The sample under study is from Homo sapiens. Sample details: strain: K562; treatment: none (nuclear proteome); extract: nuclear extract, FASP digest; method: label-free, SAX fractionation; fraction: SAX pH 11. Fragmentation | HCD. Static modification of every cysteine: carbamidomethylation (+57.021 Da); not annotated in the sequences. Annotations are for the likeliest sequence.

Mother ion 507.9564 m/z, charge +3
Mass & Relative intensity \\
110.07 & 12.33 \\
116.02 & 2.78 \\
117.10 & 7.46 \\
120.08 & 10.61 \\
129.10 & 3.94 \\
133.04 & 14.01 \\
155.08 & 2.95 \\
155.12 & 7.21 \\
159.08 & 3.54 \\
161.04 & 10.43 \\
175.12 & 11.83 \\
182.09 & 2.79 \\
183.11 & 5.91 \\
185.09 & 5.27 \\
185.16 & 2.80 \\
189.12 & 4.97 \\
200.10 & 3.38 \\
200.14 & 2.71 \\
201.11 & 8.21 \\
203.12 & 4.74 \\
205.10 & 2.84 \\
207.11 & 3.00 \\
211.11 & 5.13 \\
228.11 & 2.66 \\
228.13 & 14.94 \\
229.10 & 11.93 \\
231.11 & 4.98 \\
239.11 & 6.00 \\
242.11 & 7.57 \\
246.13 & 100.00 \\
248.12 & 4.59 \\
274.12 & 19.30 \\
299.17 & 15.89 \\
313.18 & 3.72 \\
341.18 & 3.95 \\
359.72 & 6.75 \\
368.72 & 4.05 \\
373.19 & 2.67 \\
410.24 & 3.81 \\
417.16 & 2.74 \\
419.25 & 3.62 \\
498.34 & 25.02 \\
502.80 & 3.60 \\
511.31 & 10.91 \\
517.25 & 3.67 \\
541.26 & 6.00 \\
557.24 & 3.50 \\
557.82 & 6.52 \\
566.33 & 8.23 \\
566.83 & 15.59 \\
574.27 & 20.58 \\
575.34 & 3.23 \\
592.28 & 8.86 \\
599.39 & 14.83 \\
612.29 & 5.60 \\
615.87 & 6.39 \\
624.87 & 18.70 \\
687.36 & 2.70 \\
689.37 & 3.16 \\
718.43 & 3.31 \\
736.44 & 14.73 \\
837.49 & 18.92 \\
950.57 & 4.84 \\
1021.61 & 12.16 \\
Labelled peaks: 175.12 y1 +R, 498.34 y4 +PLL, 599.39 y5 +T, 736.44 y6 +H, 368.72 y6 2+, 837.49 y7 +T, 419.25 y7 2+, 950.57 y8 +L, 1021.61 y9 +A, 511.31 y9 2+, 575.34 y10 2+ +Q, 624.87 y11 2+ +V, 274.12 b2 +CI, 373.19 b3 +V, 718.43 y6-H2O, 359.72 y6-H2O 2+, 410.24 y7-H2O 2+, 566.33 y10-H2O 2+, 566.83 y10-NH3 2+, 615.87 y11-H2O 2+, 133.04 a1, 246.13 a2, 200.10 internal QA, 200.14 internal VQ-CO, 228.13 internal VQ, 239.11 internal TH, 299.17 internal VQA, 313.18 internal QAL, 110.07 Imm-H
Leading candidate: CIVQALTHTPLLR
Probability: 0.65
Competing matches: CIVQALTHTPILR [0.30]
I/L variants: identical fragment masses.
Precursor neutral mass: 1520.847 Da